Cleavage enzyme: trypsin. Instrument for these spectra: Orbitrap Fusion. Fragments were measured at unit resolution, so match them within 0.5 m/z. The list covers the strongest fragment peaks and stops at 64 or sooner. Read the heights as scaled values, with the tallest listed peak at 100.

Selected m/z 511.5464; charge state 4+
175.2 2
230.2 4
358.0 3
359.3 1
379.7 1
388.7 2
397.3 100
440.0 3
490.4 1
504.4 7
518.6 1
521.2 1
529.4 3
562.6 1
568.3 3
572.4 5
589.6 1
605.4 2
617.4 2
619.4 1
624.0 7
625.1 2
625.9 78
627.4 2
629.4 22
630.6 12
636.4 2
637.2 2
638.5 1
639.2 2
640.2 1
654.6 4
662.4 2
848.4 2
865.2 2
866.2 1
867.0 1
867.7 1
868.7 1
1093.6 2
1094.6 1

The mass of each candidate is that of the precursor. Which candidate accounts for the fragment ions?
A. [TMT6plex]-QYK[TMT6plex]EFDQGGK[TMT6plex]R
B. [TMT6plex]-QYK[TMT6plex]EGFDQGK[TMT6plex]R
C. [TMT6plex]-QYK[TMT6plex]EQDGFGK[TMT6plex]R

Candidate C, [TMT6plex]-QYK[TMT6plex]EQDGFGK[TMT6plex]R. Matching the b and y ions to the spectrum gives 9 for A, 11 for B and 13 for C.

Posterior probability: 0.99
Assigned peaks:
397.3  y_5++
625.9  b_6++
572.4  y_3-NH3+
654.6  b_7++
568.3  b_5++
440.0  b_3++
358.0  b_1+
175.2  y_1+